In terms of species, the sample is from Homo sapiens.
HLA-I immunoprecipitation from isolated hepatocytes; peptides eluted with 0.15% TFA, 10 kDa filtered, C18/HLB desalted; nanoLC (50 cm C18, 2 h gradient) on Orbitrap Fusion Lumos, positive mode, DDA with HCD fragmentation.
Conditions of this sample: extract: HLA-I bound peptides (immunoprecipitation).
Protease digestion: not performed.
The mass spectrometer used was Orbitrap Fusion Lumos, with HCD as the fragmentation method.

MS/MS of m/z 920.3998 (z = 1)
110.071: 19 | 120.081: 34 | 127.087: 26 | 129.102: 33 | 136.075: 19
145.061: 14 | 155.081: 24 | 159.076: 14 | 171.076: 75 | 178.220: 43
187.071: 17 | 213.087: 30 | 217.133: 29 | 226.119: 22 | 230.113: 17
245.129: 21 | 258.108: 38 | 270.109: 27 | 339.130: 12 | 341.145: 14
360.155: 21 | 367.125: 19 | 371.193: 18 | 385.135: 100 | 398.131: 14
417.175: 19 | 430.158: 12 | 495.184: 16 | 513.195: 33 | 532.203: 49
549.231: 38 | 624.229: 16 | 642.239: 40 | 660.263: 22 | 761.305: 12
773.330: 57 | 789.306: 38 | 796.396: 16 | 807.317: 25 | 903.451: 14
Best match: FPDGDQEL, 0.99
Theoretical neutral mass: 919.3923 Da
Precursor mass error: +0.2 ppm
Backbone bonds with an ion: 7 of 7
Source protein: Probable RNA-binding protein 23 (RBM23, Q86U06)
Protein's organism: Homo sapiens
Order not fixed by the main ion series: none
Annotated peaks:
- PDGD internal, 385.135
- y7, 773.330
- b5, 532.203
- PDGDQE internal, 642.239
- b7, 789.306
- immonium F, 120.081
- PDGDQ internal, 513.195
- a2, 217.133
- PDG internal, 270.109
- b6, 660.263
- b2, 245.129
- b3, 360.155
- b4, 417.175
- y3-H2O, 371.193
- GDQE internal, 430.158